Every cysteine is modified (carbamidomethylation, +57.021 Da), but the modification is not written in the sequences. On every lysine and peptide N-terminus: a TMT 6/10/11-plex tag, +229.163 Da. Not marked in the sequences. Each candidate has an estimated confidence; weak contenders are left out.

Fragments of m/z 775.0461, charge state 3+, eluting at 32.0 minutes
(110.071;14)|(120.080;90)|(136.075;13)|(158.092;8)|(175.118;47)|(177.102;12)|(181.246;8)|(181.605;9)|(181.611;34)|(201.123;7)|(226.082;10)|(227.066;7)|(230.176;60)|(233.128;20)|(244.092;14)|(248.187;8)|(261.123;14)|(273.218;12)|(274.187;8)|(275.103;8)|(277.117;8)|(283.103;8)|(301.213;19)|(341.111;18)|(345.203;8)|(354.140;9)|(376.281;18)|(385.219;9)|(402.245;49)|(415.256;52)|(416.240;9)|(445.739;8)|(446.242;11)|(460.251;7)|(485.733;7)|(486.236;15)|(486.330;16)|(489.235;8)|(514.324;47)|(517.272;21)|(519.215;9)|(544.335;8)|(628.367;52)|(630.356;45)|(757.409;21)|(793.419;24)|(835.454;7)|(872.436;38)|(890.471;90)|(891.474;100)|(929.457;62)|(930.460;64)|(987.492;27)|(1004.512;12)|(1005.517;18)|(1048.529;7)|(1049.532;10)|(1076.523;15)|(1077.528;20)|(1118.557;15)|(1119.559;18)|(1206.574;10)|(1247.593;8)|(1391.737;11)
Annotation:
y1 +R: 175.118
y2 +V: 274.187
y3 +Q: 402.245
y4 +D: 517.272
y5 +L: 630.356
y6 +Y: 793.419
y7 +P: 890.471
y7(2+): 445.739
y8 +N: 1004.512
y9 +N: 1118.557
y10 +E: 1247.593
b2 +AN: 415.256
b3 +V: 514.324
b4 +N: 628.367
b5 +E: 757.409
b6 +D: 872.436
b7 +G: 929.457
b8 +F: 1076.523
y1-NH3: 158.092
y3-NH3: 385.219
y8-NH3: 987.492
a3: 486.330
a8: 1048.529
int. NE-H2O: 226.082
int. PY-CO: 233.128
int. NE: 244.092
int. PY: 261.123
int. FE: 277.117
int. PYLD: 489.235
Imm-F: 120.080
Imm-Y: 136.075
y7 isotope: 891.474
b7 isotope: 930.460
a8 isotope: 1049.532
y9 isotope: 1119.559
Best candidate: ANVNEDGFENNPYLDQVR (99%)
Modified residues: only the fixed ones
Molecular formula: C97[13C]4H152N27[15N]O35
Calculated mass: 2322.1079 Da
Precursor mass error: +3.7 ppm
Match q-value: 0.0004
Cleavage: one end was not made by the enzyme
Order taken from the database: A1-N2

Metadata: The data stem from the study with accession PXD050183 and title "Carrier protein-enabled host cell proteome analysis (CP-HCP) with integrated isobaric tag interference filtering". The origin of the sample is Escherichia coli. The sample: strain: DH5-alpha; material: cell lysate digest; medium: LB broth. Proteolysis: trypsin. Instrument used: Orbitrap Fusion. Fragmentation used: HCD.